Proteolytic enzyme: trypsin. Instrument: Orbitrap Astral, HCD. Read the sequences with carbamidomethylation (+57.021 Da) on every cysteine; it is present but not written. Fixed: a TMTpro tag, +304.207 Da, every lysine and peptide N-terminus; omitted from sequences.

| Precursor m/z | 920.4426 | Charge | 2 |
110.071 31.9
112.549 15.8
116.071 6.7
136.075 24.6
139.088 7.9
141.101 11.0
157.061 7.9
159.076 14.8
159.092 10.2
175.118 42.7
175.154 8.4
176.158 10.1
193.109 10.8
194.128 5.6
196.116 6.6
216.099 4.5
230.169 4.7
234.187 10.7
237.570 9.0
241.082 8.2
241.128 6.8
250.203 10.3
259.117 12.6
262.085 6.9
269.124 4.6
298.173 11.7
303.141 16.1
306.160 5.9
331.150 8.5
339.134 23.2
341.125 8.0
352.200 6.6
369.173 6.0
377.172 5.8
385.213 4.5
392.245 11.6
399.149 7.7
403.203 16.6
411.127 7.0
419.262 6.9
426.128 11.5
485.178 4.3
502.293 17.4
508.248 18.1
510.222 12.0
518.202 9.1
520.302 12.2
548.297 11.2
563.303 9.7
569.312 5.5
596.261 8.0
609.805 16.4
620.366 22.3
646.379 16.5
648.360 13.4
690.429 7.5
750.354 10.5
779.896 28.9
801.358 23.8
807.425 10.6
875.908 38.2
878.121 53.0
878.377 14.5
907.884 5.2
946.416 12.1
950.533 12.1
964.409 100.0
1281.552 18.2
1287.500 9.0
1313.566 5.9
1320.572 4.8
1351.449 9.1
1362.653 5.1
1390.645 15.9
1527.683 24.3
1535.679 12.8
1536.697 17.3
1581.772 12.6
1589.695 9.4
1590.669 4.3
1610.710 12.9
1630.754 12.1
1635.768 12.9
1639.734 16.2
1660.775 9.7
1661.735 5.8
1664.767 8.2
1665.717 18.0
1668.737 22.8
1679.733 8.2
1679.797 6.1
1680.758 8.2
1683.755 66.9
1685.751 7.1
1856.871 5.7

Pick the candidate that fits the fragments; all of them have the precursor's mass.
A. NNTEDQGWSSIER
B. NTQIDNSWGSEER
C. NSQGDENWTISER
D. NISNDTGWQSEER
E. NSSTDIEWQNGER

B, namely NTQIDNSWGSEER. b and y ion matches: 3 for A, 7 for B, 3 for C, 3 for D and 3 for E.

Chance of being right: 0.98
Interpreted peaks: immonium W 159.09, y_1 175.12, b_1 419.26, b_2-H2O 502.29, b_2 520.30, a_3 620.37, b_3 648.36, y_8 964.41, y_11 1320.57, b_10-NH3 1390.65, b_11 1536.70